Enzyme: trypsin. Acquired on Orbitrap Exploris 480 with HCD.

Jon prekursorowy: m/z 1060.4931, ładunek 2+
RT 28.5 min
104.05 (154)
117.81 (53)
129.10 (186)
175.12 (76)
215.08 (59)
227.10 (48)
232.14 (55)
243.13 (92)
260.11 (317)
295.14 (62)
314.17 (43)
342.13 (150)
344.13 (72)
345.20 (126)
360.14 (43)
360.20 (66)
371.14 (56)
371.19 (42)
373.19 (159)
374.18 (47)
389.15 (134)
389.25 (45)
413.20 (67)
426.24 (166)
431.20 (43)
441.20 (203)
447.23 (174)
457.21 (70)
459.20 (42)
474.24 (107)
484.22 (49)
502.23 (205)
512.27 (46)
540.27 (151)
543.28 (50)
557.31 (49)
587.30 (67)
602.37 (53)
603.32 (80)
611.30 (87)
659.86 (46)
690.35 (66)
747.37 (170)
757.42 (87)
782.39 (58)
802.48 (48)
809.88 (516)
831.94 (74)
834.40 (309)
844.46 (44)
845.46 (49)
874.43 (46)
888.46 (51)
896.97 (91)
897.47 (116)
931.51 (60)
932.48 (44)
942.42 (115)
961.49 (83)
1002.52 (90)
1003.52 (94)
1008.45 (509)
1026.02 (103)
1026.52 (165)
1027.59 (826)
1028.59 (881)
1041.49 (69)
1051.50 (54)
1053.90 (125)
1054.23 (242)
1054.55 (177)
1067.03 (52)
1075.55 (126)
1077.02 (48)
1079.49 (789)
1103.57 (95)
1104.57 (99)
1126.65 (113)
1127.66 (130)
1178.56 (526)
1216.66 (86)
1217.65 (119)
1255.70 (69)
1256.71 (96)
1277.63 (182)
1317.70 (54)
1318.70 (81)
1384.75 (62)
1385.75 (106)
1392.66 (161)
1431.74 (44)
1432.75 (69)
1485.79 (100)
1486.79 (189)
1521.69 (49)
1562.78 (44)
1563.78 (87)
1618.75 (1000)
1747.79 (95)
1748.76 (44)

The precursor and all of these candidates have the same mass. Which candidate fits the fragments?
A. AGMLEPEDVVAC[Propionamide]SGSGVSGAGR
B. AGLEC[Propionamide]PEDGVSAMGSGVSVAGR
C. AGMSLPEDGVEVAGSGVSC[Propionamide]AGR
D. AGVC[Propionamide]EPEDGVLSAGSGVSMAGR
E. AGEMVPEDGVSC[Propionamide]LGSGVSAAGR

A (AGMLEPEDVVAC[Propionamide]SGSGVSGAGR). The b and y ions that match come to 22 for A, 3 for B, 3 for C, 2 for D and 3 for E.

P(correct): 90%
Assigned peaks:
175.12 y(1)
232.14 y(2)
360.20 y(4)
447.23 y(5)
603.32 y(7)
690.35 y(8)
747.37 y(9)
834.40 y(10)
1008.45 y(11)
1079.49 y(12)
1178.56 y(13)
1277.63 y(14)
1392.66 y(15)
1521.69 y(16)
1618.75 y(17)
809.88 y(17)^2+
1747.79 y(18)
260.11 b(3)
373.19 b(4)
502.23 b(5)
942.42 b(9)
1041.49 b(10)
484.22 b(5)-H2O
345.20 a(4)
474.24 a(5)
227.10 internal EP
243.13 internal LE
314.17 internal DVV
342.13 internal PED
374.18 internal MLE
431.20 internal GMLE
441.20 internal PEDV
540.27 internal PEDVV
611.30 internal PEDVVA
104.05 Imm-M